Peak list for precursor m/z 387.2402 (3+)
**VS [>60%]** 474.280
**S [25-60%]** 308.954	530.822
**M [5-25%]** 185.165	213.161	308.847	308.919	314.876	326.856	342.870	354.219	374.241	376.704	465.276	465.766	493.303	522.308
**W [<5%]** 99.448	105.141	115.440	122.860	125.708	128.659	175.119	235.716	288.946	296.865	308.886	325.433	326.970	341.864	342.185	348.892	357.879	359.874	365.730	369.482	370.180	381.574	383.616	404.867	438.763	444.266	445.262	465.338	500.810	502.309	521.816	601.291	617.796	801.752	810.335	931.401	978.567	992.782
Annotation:
175.119,y1
374.241,y5++
438.763,y6++
474.280,y7++
530.822,y8++
354.219,y8+++
213.161,b2
493.303,b8++
365.730,y5-NH3++
465.276,y7-H2O++
465.766,y7-NH3++
521.816,y8-H2O++
522.308,y8-NH3++
185.165,a2
Peptide call: VLAERLFRR
How sure: 0.99
Mods: none
Theoretical neutral mass: 1158.6986 Da
Matched intensity: 56%
Cleavages seen: 5 of 8
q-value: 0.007
Protein match: Transmembrane protein C16orf54 (C16orf54, Q6UWD8)
Residues: 51-59
Protein's organism: Homo sapiens
Residues whose order the peaks leave open: R5-R8

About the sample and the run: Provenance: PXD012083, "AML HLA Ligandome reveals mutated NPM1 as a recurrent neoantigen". Organism(s): Homo sapiens. Recorded for this sample: material: peripheral blood mononuclear cells; clinical group: acute myeloid leukemia; extract: HLA-bound peptides (immunoprecipitation). No protease digestion was performed before the peptides were measured. Tandem mass spectra were obtained by CID.